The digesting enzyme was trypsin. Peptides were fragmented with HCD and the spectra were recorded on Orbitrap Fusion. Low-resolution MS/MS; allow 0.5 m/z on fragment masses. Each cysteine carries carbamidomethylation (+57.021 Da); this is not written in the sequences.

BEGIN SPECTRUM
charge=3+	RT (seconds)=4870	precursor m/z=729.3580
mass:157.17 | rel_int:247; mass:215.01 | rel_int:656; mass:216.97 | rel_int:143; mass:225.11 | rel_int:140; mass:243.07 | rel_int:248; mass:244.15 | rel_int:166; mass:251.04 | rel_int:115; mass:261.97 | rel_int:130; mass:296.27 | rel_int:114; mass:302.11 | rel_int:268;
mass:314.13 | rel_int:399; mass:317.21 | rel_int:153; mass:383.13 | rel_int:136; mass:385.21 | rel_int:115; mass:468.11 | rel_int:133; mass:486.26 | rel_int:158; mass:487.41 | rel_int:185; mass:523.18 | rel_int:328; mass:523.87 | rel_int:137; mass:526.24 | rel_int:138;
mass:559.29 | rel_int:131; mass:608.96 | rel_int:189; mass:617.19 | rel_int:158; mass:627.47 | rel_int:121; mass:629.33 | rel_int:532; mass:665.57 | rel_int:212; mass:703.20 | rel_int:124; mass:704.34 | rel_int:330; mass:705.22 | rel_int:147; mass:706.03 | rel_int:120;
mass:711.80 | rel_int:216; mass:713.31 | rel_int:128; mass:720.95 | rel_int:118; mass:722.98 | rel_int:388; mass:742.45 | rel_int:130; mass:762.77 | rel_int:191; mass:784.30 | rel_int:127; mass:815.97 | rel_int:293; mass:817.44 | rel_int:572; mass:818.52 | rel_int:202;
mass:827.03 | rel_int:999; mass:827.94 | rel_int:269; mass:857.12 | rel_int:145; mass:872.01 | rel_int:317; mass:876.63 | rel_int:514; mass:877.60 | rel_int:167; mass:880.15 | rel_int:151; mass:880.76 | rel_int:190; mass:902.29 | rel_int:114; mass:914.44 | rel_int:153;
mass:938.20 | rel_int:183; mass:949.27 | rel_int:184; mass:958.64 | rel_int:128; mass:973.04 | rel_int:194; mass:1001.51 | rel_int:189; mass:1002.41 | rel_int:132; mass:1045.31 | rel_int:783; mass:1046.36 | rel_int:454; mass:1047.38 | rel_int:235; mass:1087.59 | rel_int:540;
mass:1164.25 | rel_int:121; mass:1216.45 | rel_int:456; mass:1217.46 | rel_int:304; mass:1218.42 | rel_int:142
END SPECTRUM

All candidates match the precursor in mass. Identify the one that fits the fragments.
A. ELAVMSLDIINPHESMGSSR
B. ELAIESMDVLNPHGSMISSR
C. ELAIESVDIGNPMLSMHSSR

Option C. Per candidate, the matched b and y ions number 3 for A, 6 for B and 17 for C.

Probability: 0.99
Ion assignments: 215.01 a(2), 225.11 b(2)-H2O, 243.07 b(2), 261.97 y(2), 314.13 b(3), 468.11 y(4)-H2O, 486.26 y(4), 523.18 y(9)++, 608.96 y(11)++, 617.19 y(5), 665.57 y(12)++, 704.34 y(6), 705.22 y(6) M+1, 722.98 y(13)++, 742.45 b(7), 815.97 y(15)++, 817.44 y(7), 818.52 y(7) M+1, 880.76 y(16)++, 1045.31 y(9), 1046.36 y(9) M+1, 1216.45 y(11), 1217.46 y(11) M+1